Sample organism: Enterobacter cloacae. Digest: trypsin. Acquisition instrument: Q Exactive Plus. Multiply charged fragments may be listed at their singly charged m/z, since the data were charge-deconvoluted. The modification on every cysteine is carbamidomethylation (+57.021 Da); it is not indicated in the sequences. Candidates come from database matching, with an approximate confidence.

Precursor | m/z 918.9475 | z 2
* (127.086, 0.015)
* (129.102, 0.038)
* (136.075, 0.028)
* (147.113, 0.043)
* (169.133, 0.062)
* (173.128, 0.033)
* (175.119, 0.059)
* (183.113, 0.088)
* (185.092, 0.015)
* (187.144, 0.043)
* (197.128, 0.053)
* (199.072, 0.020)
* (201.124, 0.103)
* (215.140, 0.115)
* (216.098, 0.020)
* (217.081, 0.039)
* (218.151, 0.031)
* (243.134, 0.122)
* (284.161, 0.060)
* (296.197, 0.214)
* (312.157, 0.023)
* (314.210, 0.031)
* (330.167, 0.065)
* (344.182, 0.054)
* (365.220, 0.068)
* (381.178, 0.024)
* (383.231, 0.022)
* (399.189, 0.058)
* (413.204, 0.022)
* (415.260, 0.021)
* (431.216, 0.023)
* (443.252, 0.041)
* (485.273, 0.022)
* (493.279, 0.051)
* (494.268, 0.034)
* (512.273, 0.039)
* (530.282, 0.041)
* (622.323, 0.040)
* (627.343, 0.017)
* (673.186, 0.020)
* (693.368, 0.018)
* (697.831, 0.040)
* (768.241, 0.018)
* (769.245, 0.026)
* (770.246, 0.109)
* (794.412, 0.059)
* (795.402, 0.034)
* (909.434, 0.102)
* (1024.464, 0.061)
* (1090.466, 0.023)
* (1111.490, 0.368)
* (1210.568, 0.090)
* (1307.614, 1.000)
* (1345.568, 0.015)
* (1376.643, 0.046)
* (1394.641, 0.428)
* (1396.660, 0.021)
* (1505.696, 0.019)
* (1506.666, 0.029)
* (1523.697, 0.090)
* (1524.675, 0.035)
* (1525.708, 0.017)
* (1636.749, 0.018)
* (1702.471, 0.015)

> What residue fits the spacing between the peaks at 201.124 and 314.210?
Gap 113.086: leucine or isoleucine (L/I), residue mass 113.084.

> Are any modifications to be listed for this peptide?
No reportable modification.

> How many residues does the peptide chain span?
17 residues long.

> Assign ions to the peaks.
147.11 (y1); 218.15 (y2); 365.22 (y3); 493.28 (y4); 622.32 (y5); 693.37 (y6); 794.41 (y7); 909.43 (y8); 1024.46 (y9); 1111.49 (y10); 1210.57 (y11); 1307.61 (y12); 1394.64 (y13); 697.83 (y13 2+); 1523.70 (y14); 1636.75 (y15); 201.12 (b2); 314.21 (b3); 443.25 (b4); 530.28 (b5); 627.34 (b6); 129.10 (y1-H2O); 1376.64 (y13-H2O); 1505.70 (y14-H2O); 1506.67 (y14-NH3); 183.11 (b2-H2O); 296.20 (b3-H2O); 512.27 (b5-H2O); 173.13 (a2); 415.26 (a4); 169.13 (PV-CO internal); 185.09 (SP internal); 187.14 (TL-CO internal); 197.13 (PV internal); 199.07 (ES-H2O internal); 215.14 (TL internal); 217.08 (ES internal); 243.13 (LE internal); 284.16 (SPV internal); 312.16 (LES-H2O internal); 330.17 (LES internal); 344.18 (TLE internal); 399.19 (PVSD internal); 413.20 (ESPV internal); 431.22 (TLES internal); 795.40 (y7 iso1)

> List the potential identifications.
VTLESPVSDDTAEQFAK (prob. 99%)

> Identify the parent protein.
Pseudouridine synthase (rsuA, A0A7H8UF50), residues 134 to 150.

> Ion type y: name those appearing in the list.
y1, y2, y3, y4, y5, y6, y7, y8, y9, y10, y11, y12, y13, y14 and y15.

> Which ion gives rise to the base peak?
The ion at m/z 1307.614 is y12, corresponding to the last 12 residues (PVSDDTAEQFAK), charge 1+.